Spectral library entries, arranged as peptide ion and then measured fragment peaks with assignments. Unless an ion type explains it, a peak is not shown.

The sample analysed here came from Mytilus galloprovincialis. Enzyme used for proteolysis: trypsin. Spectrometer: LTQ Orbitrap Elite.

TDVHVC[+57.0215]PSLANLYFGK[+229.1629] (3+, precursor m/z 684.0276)
```text
  110.0710 : 50 [imm H]
  120.0808 : 45 [imm F]
  133.0438 : 8 [imm C(cam)]
  136.0759 : 82 [imm Y]
  157.0978 : 6 [internal PS-CO]
  167.0819 : 8 [internal PS-H2O]
  183.1133 : 3 [internal SL-H2O]
  185.0935 : 3 [internal PS]
  189.0878 : 9 [a(2)]
  200.1396 : 12 [internal NL-CO]
  201.1246 : 7 [internal SL]
  209.1407 : 6 [internal VH-CO]
  217.0821 : 23 [b(2)]
  228.1346 : 4 [internal NL]
  230.1704 : 34 [intact tag]
  237.1356 : 9 [internal VH]
  327.1118 : 5 [internal C[+57.0215]PS-H2O]
  336.2043 : 6 [internal VHV]
  345.1245 : 6 [internal C[+57.0215]PS]
  352.1630 : 6 [internal DVH]
  376.2760 : 22 [y(1)]
  397.1672 : 5 [internal HVC[+57.0215]]
  425.2159 : 16 [a(4)]
  433.2977 : 88 [y(2)]
  453.2094 : 64 [b(4)]
  496.2358 : 7 [b(9)-H2O 2+]
  524.2831 : 19 [a(5)]
  552.2783 : 47 [b(5)]
  580.3658 : 100 [y(3)]
  712.3107 : 51 [b(6)]
  743.4281 : 42 [y(4)]
  878.3836 : 23 [b(8)-H2O]
  896.3967 : 21 [b(8)]
  1080.5178 : 13 [b(10)]
  1194.5640 : 14 [b(11)]
```
Conf.: high

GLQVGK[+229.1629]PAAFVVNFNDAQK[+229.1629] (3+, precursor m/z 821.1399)
```text
  101.0705 : 34 [imm Q]
  120.0807 : 34 [imm F]
  143.1176 : 32 [a(2)]
  230.1698 : 100 [intact tag]
  240.1340 : 23 [internal PAA]
  299.1714 : 21 [b(3)]
  376.2755 : 35 [y(1)]
  387.2027 : 10 [internal PAAF]
  487.3080 : 8 [y(2)-NH3]
  504.3343 : 17 [y(2)]
  514.3541 : 15 [internal VGK[+229.1629]]
  575.3707 : 51 [y(3)]
  583.3758 : 11 [internal GK[+229.1629]PA]
  642.4149 : 6 [internal QVGK[+229.1629]]
  690.4009 : 22 [y(4)]
  784.5195 : 10 [a(6)]
  804.4414 : 35 [y(5)]
  812.5183 : 27 [b(6)]
  951.5066 : 15 [y(6)]
  980.6078 : 9 [b(8)]
  1065.5492 : 17 [y(7)]
```
Conf.: high

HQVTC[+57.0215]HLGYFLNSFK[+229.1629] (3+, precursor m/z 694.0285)
```text
  110.0712 : 100 [imm H]
  120.0807 : 20 [imm F]
  133.0429 : 4 [imm C(cam)]
  136.0755 : 19 [imm Y]
  171.1125 : 2 [internal LG]
  200.1392 : 2 [internal QV-CO]
  223.1555 : 3 [internal HL-CO]
  228.1344 : 2 [internal QV]
  230.1701 : 21 [intact tag]
  233.1648 : 3 [internal FL-CO]
  248.1141 : 2 [b(2)-H2O]
  249.0983 : 6 [b(2)-NH3]
  251.1504 : 2 [internal HL]
  261.1597 : 1 [internal FL]
  266.1249 : 18 [b(2)]
  270.1022 : 3 [internal C[+57.0215]H-CO]
  283.1440 : 1 [internal YF-CO]
  298.0963 : 3 [internal C[+57.0215]H]
  311.1392 : 1 [internal YF]
  329.1805 : 1 [internal QVT]
  347.1827 : 3 [b(3)-H2O]
  365.1931 : 8 [b(3)]
  376.2759 : 17 [y(1)]
  382.1693 : 2 [b(6) 2+]
  399.1444 : 2 [internal TC[+57.0215]H]
  411.1825 : 2 [internal C[+57.0215]HL]
  448.2314 : 2 [b(4)-H2O]
  466.2411 : 4 [b(4)]
  467.2218 : 1 [b(8) 2+]
  498.2138 : 3 [internal VTC[+57.0215]H]
  523.3431 : 9 [y(2)]
  598.2775 : 4 [a(5)]
  608.2606 : 6 [b(5)-H2O]
  609.2465 : 3 [b(5)-NH3]
  610.3761 : 16 [y(3)]
  626.2714 : 24 [b(5)]
  707.3944 : 2 [y(4)-NH3]
  724.4188 : 20 [y(4)]
  735.3326 : 5 [a(6)]
  763.3313 : 7 [b(6)]
  837.5018 : 6 [y(5)]
  933.4295 : 1 [b(8)]
  984.5709 : 4 [y(6)]
  1204.6517 : 3 [y(8)]
```
Conf.: high

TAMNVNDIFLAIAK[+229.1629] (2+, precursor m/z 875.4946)
```text
  104.0530 : 45 [imm M]
  120.0808 : 38 [imm F]
  145.0971 : 53 [a(2)]
  173.0924 : 70 [b(2)]
  230.1699 : 68 [intact tag]
  304.1324 : 20 [b(3)]
  317.1287 : 24 [internal AMN]
  343.1618 : 29 [internal NDI]
  376.2760 : 85 [y(1)]
  390.1812 : 17 [a(4)]
  418.1736 : 22 [b(4)]
  443.1902 : 26 [internal NVND]
  447.3132 : 100 [y(2)]
  560.3975 : 67 [y(3)]
  631.4343 : 52 [y(4)]
  729.2891 : 20 [b(7)-NH3]
  744.5183 : 54 [y(5)]
  891.5880 : 56 [y(6)]
```
Conf.: high

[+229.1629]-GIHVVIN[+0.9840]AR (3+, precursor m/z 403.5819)
```text
  110.0712 : 100 [imm H]
  158.0919 : 8 [y(1)-NH3]
  159.0763 : 3 [internal N[+0.9840]A-CO]
  175.1189 : 31 [y(1)]
  187.0710 : 2 [internal N[+0.9840]A]
  229.1283 : 7 [y(2)-NH3]
  230.1703 : 18 [intact tag]
  246.1560 : 77 [y(2)]
  251.1515 : 2 [internal IH]
  259.1959 : 3 [a(1)]
  287.1921 : 36 [b(1)]
  344.1576 : 8 [y(3)-NH3]
  361.1826 : 18 [y(3)]
  372.2812 : 42 [a(2)]
  400.2759 : 71 [b(2)]
  474.2673 : 12 [y(4)]
  509.3401 : 12 [a(3)]
  537.3339 : 35 [b(3)]
  573.3354 : 10 [y(5)]
  672.4017 : 3 [y(6)]
```
Conf.: high